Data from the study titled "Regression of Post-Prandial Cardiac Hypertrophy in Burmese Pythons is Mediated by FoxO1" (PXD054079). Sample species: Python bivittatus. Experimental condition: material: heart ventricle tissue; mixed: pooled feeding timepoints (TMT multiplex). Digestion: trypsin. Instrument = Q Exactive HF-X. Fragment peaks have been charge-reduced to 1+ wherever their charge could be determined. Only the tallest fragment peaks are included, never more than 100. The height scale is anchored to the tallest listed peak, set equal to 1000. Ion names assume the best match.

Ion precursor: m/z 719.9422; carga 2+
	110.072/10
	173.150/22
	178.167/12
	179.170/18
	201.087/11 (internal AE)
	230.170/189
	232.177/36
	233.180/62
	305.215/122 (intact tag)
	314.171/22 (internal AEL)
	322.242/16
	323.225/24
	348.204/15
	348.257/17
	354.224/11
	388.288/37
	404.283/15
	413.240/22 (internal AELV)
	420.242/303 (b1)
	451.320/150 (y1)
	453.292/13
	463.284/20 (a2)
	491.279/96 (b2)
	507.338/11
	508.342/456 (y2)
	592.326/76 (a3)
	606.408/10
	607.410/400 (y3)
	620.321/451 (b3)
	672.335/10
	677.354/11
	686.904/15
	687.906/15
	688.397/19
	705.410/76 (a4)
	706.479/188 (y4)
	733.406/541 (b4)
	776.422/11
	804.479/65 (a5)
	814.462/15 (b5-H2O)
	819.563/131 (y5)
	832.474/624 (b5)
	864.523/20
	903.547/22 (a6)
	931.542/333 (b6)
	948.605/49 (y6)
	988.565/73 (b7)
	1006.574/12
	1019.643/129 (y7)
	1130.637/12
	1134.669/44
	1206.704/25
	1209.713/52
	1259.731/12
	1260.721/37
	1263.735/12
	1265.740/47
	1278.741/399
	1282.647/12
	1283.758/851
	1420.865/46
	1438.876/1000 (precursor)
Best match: [+304.2071]-DAELVVGK[+304.2071] (confidence 99%)
Calculated mass: 1437.8688 Da
Mass error: +0.7 ppm
Matched intensity: 71%
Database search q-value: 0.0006
From protein: 5-phosphohydroxy-L-lysine phospho-lyase (LOC103068075, A0A9F3QSN5)
Protein's organism: Python bivittatus
Residues whose order the peaks leave open: none